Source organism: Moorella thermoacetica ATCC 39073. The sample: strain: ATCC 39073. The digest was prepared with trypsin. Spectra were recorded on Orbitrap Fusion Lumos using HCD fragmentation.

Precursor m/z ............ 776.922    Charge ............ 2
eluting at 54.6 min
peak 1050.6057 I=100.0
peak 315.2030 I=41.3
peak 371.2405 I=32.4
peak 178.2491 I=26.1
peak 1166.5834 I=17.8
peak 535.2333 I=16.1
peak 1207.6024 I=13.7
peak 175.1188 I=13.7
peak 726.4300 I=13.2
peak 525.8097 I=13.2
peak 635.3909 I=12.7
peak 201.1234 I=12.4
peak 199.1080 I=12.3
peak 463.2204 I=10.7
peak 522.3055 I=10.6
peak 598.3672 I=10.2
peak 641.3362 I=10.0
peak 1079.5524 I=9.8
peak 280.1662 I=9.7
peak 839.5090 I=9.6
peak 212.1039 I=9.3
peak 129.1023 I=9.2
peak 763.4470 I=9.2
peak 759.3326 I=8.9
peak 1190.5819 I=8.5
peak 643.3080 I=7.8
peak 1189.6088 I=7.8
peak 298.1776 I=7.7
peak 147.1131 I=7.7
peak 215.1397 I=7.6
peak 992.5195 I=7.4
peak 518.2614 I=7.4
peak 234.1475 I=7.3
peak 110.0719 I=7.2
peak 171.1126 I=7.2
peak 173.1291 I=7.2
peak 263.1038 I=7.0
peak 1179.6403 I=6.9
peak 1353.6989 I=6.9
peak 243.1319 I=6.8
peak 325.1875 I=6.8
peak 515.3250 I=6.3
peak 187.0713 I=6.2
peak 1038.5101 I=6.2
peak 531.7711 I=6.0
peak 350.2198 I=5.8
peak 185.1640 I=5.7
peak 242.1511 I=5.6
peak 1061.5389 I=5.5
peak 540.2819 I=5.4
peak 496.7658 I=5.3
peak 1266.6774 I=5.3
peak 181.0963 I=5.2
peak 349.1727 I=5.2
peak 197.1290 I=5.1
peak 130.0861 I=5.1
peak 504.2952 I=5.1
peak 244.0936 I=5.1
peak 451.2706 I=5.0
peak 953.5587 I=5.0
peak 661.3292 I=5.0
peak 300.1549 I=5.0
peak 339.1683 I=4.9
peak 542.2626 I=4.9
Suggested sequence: VIHTALQNDSQILT
Reliability: very strong
PTMs: none
Molecular formula: C67H113N19O23
Matched intensity: 20%
Cleavages seen: 8 of 13
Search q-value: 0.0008
Residues whose order the peaks leave open: V1-H3, N8-D9, I12-T14
Fragment matches: 350.22 (b3), 451.27 (b4), 522.31 (b5), 635.39 (b6), 763.45 (b7), 992.52 (b9), 496.77 (b9 2+), 1079.55 (b10), 540.28 (b10 2+), 1207.60 (b11), 215.14 (y2-H2O), 504.30 (b5-H2O), 1061.54 (b10-H2O), 531.77 (b10-NH3 2+), 1189.61 (b11-H2O), 1190.58 (b11-NH3), 185.16 (a2), 110.07 (imm. H)